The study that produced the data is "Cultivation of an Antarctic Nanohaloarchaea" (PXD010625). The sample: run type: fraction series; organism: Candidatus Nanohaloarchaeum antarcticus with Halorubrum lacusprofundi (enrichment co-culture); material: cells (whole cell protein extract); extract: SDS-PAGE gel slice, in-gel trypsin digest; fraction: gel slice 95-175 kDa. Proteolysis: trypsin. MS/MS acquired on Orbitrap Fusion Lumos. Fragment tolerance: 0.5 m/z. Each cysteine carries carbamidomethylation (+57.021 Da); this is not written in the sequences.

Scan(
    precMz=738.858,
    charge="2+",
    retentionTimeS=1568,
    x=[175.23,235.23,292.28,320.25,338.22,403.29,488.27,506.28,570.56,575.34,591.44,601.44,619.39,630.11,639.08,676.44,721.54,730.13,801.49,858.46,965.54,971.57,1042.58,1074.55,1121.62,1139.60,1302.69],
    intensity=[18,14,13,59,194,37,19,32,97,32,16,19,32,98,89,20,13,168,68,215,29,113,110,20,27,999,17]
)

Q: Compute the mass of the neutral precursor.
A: Subtract 1.00728 from the m/z and multiply the result by 2: 1475.701 Da.

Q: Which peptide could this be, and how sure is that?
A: EAHPALGPEGDLDR
Confidence in the match: 99%
Close rivals: none close

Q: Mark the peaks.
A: 175.23 y1; 403.29 y3; 575.34 y5; 801.49 y7; 858.46 y8; 971.57 y9; 1042.58 y10; 1139.60 y11; 570.56 y11++; 639.08 y12++; 338.22 b3; 506.28 b5; 619.39 b6; 676.44 b7; 1074.55 b11; 1302.69 b13; 1121.62 y11-H2O; 630.11 y12-H2O++; 320.25 b3-H2O; 488.27 b5-H2O; 601.44 b6-H2O; 730.13 prec-H2O++

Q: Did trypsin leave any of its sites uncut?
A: No, none.

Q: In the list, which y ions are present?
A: y1, y3, y5, y7, y8, y9, y10, y11 and y12.

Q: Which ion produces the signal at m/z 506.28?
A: m/z 506.28 is labelled b5, which refers to the first 5 residues (EAHPA), charge 1+.